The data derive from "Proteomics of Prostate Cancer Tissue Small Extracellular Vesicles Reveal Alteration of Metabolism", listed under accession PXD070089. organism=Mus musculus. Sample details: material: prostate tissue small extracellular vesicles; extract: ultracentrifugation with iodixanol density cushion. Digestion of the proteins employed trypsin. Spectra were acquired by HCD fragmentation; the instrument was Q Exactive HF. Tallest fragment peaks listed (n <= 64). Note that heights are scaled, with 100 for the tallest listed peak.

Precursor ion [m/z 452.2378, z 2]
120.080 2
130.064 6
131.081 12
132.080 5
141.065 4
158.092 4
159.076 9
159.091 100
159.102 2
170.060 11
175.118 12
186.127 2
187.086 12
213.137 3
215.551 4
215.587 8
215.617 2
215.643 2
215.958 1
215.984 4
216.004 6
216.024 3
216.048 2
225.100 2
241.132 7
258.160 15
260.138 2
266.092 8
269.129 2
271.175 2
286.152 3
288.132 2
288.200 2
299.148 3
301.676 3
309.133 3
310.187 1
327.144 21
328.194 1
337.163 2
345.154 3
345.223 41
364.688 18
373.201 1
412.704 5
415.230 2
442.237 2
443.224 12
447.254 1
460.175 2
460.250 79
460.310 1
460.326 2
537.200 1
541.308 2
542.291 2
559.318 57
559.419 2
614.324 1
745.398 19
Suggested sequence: GTWVN[Deamidated]GLR
Confidence in the match: 0.99
Not ruled out: n/a
Formula: C40H62N12O12
Mass error: +0.0 ppm
Matched intensity: 75%
Bonds covered: 6 of 7
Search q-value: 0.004
Protein match: Mucin-2 (Fcgbpl1, E9PVG8)
Organism: Mus musculus
Order taken from the database: G1-T2
Interpreted peaks: 131.081 (a2) | 141.065 (b2-H2O) | 158.092 (y1-NH3) | 159.076 (b2) | 159.091 (W immonium) | 175.118 (y1) | 258.160 (internal WV-CO) | 260.138 (internal TW-CO) | 271.175 (y2-NH3) | 286.152 (internal WV) | 288.132 (internal TW) | 288.200 (y2) | 327.144 (b3-H2O) | 328.194 (y3-NH3) | 345.154 (b3) | 345.223 (y3) | 364.688 (y6-NH3²⁺) | 373.201 (y6²⁺) | 442.237 (y4-H2O) | 460.250 (y4) | 542.291 (y5-NH3) | 559.318 (y5) | 745.398 (y6)